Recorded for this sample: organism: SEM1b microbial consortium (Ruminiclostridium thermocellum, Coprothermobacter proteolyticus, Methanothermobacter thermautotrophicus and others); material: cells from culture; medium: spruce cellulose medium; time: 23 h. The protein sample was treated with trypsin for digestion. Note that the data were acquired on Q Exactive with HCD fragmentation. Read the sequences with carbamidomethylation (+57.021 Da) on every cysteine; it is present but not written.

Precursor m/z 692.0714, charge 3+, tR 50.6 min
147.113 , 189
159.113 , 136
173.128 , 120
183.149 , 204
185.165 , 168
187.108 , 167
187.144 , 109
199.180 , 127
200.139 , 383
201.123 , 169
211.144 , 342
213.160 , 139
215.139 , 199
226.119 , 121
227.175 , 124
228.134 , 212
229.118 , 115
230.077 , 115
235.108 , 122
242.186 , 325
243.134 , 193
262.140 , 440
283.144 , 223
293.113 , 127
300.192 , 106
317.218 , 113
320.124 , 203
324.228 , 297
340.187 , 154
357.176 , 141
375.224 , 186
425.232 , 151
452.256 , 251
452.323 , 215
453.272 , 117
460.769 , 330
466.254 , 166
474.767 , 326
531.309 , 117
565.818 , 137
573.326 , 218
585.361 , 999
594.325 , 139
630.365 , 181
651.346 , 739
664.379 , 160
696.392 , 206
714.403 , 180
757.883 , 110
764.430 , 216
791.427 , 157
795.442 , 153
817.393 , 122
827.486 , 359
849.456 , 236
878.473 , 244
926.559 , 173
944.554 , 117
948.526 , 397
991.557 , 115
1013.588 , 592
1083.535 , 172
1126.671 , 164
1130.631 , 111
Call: LKHLQDNVLSVIEPLLKD 99%
PTMs: none
Theoretical neutral mass: 2073.1834 Da
Precursor mass error: +4.3 ppm
Bond coverage: 10 of 17
Observed mass: 2073.192 Da
Order not fixed by the main ion series: L1-K2, H3-N7, P14-L15, K17-D18
Ions assigned: 585.361 -> y5 | 1013.588 -> y9 | 262.140 -> y2 | 948.526 -> b8 | 827.486 -> y7 | 474.767 -> b8^2 | 242.186 -> b2 | 324.228 -> int. PLL | 849.456 -> b7 | 452.323 -> int. PLLK | 696.392 -> y6-18 | 375.224 -> y3 | 714.403 -> y6 | 926.559 -> y8 | 466.254 -> b8-17^2 | 1126.671 -> y10 | 340.187 -> int. IEP | 425.232 -> b7^2 | 357.176 -> int. LQD | 565.818 -> b10-18^2 | 531.309 -> b9^2 | 453.272 -> int. IEPL | 1130.631 -> b10-18 | 300.192 -> int. VLS